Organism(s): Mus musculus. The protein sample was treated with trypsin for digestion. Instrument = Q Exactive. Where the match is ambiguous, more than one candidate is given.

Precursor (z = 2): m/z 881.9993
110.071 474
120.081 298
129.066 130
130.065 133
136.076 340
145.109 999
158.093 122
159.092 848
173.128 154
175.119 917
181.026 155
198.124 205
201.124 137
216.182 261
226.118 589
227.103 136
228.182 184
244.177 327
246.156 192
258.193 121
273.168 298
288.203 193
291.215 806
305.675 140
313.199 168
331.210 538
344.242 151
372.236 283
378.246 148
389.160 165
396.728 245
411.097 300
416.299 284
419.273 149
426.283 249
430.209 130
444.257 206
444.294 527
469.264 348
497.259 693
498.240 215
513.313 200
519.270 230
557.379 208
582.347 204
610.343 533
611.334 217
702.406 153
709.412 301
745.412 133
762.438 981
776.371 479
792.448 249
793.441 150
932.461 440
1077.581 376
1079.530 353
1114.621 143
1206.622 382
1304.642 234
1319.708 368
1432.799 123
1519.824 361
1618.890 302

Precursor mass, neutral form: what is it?
It is 1761.984 Da, since (m/z − 1.00728) × 2 gives that value.

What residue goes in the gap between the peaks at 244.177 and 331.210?
A difference of 87.033 is observed; it matches serine (S), residue mass 87.032.

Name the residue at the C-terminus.
R, that is, arginine.

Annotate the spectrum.
y1 +R = 175.119 | y4 +K(itraq4)WE = 762.438 | y7 +SLD = 1077.581 | y8 +E = 1206.622 | y9 +L = 1319.708 | y10 +I = 1432.799 | y11 +S = 1519.824 | b1 +(itraq4)-V = 244.177 | b2 +S = 331.210 | b3 +I = 444.294 | b4 +L = 557.379 | y1-NH3 = 158.093 | y4-NH3 = 745.412 | b2-H2O = 313.199 | b3-H2O = 426.283 | a1 = 216.182 | a3 = 416.299 | imm(W) = 159.092 | cleaved tag = 145.109

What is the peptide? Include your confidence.
(itraq4)-VSILESLDK(itraq4)WER [high]

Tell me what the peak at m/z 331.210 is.
mz=331.210; ion=b2; description=the first 2 residues (VS), charge 1+